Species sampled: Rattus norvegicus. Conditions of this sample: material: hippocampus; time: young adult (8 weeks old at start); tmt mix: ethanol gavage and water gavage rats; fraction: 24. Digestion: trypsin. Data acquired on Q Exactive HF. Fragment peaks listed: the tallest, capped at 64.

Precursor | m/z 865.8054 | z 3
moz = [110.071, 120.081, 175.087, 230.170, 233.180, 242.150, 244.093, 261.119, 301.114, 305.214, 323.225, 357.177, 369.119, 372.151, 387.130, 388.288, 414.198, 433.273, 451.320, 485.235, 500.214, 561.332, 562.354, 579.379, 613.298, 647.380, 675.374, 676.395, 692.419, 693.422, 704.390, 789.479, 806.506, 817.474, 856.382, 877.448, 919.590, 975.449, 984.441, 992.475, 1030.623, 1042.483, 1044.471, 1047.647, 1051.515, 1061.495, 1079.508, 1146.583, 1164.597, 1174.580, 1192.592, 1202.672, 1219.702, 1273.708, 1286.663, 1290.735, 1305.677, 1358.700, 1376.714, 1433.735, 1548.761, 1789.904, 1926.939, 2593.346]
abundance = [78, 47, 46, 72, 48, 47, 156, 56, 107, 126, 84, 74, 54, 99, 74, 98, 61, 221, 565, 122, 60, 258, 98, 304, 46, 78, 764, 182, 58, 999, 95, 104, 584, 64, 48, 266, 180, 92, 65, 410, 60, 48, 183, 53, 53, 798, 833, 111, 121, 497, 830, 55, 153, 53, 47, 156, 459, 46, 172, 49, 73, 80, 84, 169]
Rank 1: (+304.21)-QQNW(+15.99)DSLIAGDQLINQK(+304.21) (probable)
Mods: a TMTpro tag on the N-terminus, oxidation on W4 and a TMTpro tag on K17
Precursor error: -0.2 ppm
Bonds covered: 16 of 16
Neutral mass: 2594.394 Da
Order not shown by the fragments: none
Identified fragments: y3 693.422, b6 1079.508, b7 1192.592, b6-18 1061.495, b3 675.374, y4 806.506, y1 451.320, b7-18 1174.580, b8 1305.677, b5 992.475, y2 579.379, b4 877.448, b2 561.332, b1 433.273, y3-17 676.395, y5 919.590, b9 1376.714, y9 1290.735, int DQ 244.093, y8 1219.702, tag ion 305.214, a7 1164.597, int GDQ 301.114, y4-17 789.479, int AGDQ 372.151, y2-17 562.354, b5-17 975.449, b13 1789.904, a3 647.380, int DQL 357.177, b11 1548.761, int GDQL 414.198, y6-17 1030.623, y8-17 1202.672, y6 1047.647, y9-17 1273.708, a6 1051.515, b10 1433.735, int QL 242.150, b9-18 1358.700